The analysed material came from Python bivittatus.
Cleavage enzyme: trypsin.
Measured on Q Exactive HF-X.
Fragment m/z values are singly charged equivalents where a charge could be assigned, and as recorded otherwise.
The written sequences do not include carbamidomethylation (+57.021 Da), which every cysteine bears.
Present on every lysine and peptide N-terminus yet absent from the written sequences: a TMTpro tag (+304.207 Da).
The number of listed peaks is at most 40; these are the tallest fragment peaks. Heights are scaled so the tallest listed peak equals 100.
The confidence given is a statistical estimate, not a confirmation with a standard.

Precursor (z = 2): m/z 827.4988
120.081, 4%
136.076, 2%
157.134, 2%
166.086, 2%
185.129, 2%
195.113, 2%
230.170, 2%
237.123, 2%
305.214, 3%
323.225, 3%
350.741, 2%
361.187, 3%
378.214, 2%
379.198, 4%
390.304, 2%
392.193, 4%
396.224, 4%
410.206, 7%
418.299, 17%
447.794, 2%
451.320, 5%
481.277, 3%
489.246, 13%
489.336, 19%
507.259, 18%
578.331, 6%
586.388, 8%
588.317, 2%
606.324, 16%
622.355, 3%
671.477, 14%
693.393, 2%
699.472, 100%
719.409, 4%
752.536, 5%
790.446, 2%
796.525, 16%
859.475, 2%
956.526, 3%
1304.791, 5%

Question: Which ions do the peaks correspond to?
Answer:
- 120.081: Imm-F
- 157.134: int LA-CO
- 166.086: y1
- 185.129: int LA
- 195.113: int PP
- 237.123: y2
- 305.214: cleaved tag
- 379.198: int PPPS
- 390.304: a1
- 410.206: int PPSQ
- 418.299: b1
- 489.336: b2
- 507.259: int PPPSQ
- 586.388: b3
- 606.324: int PPPSQV
- 622.355: int PPSQVL
- 671.477: a4
- 699.472: b4
- 796.525: b5
- 1304.791: b10

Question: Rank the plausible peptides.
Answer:
1) IAPLPPPSQVLAF (secure, 99%)

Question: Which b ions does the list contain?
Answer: b1, b2, b3, b4, b5 and b10.

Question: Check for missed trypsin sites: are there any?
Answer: None present.

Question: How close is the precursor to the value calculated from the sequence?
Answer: Since the calculated m/z is 827.4986, the error works out to +0.3 ppm.